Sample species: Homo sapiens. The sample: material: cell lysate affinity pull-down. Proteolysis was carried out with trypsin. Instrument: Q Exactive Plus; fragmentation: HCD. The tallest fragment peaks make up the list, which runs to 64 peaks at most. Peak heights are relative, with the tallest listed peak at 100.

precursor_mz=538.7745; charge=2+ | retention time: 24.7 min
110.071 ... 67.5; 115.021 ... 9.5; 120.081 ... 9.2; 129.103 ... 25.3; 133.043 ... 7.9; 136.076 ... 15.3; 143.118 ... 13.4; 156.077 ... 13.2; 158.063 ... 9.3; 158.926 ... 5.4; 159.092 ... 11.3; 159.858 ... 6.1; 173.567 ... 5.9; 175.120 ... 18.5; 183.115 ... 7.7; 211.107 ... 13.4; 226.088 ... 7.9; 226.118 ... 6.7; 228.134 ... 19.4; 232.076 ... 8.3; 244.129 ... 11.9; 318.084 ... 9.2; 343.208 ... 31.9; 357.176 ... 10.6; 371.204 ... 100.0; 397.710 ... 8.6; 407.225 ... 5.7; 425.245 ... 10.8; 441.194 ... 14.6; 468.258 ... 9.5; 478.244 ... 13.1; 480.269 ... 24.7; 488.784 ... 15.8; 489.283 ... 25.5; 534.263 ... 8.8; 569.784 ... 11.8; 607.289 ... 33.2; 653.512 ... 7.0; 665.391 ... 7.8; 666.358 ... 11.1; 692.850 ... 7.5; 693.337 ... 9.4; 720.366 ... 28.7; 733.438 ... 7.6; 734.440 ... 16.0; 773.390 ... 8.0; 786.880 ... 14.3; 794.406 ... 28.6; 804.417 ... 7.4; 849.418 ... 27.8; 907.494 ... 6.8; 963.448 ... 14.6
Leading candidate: LNELEAMTR (0.99)
Elemental formula: C44H77N13O16S | Calculated monoisotopic mass: 1075.5332 Da | Protein: Lysine-specific demethylase 5A (KDM5A, P29375) | Taxon: Homo sapiens | Measured neutral mass: 1075.534 Da | Stretches of unproven order: A6-T8
Annotation: 175.120 = y1, 211.107 = b2-NH3, 228.134 = b2, 357.176 = b3, 478.244 = y4, 607.289 = y5, 720.366 = y6, 849.418 = y7, 963.448 = y8